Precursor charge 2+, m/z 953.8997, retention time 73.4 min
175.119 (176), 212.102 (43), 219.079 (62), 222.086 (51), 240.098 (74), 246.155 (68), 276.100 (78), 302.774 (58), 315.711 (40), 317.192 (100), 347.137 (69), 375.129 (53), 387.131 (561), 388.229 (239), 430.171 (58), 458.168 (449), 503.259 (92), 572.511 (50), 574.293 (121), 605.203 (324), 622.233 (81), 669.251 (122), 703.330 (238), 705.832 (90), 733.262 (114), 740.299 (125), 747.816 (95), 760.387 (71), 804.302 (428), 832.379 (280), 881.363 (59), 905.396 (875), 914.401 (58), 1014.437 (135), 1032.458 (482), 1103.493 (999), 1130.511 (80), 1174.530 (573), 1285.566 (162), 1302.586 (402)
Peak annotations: 175.119 y1 | 246.155 y2 | 317.192 y3 | 388.229 y4 | 503.259 y5 | 574.293 y6 | 703.330 y7 | 832.379 y8 | 1032.458 y10 | 1103.493 y11 | 1174.530 y12 | 1302.586 y13 | 240.098 b2 | 387.131 b3 | 458.168 b4 | 605.203 b5 | 733.262 b6 | 804.302 b7 | 1014.437 y10-H2O | 1285.566 y13-NH3 | 222.086 b2-H2O | 740.299 b7-CH4SO | 212.102 a2 | 430.171 a4 | 219.079 int. M[Oxidation]A | 276.100 int. QM[Oxidation] | 347.137 int. QM[Oxidation]A
Hits:
  [Gln->pyro-Glu]-QQM[Oxidation]AM[Oxidation]QAAEAEEADAAAR - 0.99
Modified residues: cyclisation to pyroglutamate on the N-terminus, oxidation on M3 and oxidation on M5
Formula: C74H119N23O32S2
Calculated mass: 1905.7833 Da
Mass error: +0.8 ppm
Share of listed intensity explained: 79%
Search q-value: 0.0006
Source protein: Histone deacetylase domain-containing protein (CHLRE_03g162050v5, A0A2K3DWG5)
Protein positions: 673-690
Species: Chlamydomonas reinhardtii
Neutral mass: 1905.785 Da

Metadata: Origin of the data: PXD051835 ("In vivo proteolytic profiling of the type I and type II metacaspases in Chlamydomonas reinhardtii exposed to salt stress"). The sample was taken from Chlamydomonas reinhardtii. Enzyme used for proteolysis: trypsin. MS instrument: Q Exactive HF.